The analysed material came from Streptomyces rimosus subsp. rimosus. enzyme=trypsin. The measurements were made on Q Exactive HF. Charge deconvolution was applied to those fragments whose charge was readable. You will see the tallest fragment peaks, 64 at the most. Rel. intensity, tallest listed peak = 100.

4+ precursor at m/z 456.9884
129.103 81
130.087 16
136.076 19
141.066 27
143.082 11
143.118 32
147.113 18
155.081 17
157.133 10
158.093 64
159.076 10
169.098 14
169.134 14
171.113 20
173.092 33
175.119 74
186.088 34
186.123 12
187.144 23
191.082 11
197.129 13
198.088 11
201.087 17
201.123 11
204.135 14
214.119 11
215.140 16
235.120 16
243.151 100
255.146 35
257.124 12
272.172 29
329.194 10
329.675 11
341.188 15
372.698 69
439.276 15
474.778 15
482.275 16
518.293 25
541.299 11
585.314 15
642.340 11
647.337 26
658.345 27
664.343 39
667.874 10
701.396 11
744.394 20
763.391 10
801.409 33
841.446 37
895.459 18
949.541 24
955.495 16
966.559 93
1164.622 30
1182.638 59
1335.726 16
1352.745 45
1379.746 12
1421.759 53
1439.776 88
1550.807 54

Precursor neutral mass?
1823.924 Da, where the mass equals 4 times (m/z − 1.00728).

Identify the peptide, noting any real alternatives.
NAAESGITDLRPDGRPR, probability 99%

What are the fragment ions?
175.12 [y1 +R], 272.17 [y2 +P], 243.15 [y4^2+ +GR], 966.56 [y8], 541.30 [y9^2+ +D], 1182.64 [y10 +T], 1352.75 [y12 +GI], 1439.78 [y13 +S], 186.09 [b2 +NA], 257.12 [b3 +A], 255.15 [y2-NH3], 949.54 [y8-NH3], 474.78 [y8-H2O^2+], 1164.62 [y10-H2O], 1335.73 [y12-NH3], 667.87 [y12-H2O^2+], 1421.76 [y13-H2O], 1550.81 [y14-H2O], 158.09 [a2], 143.08 [AA internal], 143.12 [GI-CO internal], 171.11 [GI internal], 173.09 [AE-CO internal], 187.14 [IT-CO internal], 197.13 [IT-H2O internal], 201.09 [AE internal], 215.14 [IT internal], 482.28 [DLRP internal]

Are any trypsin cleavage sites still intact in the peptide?
No site was missed.

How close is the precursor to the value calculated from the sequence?
From the calculated m/z, 456.9882, an error of +0.4 ppm follows.